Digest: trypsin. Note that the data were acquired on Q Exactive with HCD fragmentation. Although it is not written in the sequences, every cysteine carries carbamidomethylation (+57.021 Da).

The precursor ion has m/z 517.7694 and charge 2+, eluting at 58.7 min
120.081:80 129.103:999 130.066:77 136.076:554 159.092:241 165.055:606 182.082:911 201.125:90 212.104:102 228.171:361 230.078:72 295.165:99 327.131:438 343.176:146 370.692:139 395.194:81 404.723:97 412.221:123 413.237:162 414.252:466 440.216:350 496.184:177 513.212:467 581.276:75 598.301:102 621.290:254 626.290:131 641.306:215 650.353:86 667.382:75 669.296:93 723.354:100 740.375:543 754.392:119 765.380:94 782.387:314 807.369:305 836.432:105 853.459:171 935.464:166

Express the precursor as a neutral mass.
1033.524 Da; that is (m/z − 1.00728) times 2.

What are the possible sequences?
VKWPNDLY (confidence 98%)

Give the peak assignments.
182.082 [y1] | 295.165 [y2] | 621.290 [y5] | 807.369 [y6] | 935.464 [y7] | 228.171 [b2] | 414.252 [b3] | 740.375 [b6] | 370.692 [b6(2+)] | 853.459 [b7] | 723.354 [b6-NH3] | 836.432 [b7-NH3] | 212.104 [int(PN)] | 230.078 [int(ND)] | 327.131 [int(PND)] | 440.216 [int(PNDL)] | 513.212 [int(WPND)] | 136.076 [imm(Y)] | 159.092 [imm(W)]

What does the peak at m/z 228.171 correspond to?
The identity of the m/z 228.171 peak is b2: the first 2 residues (VK), charge 1+.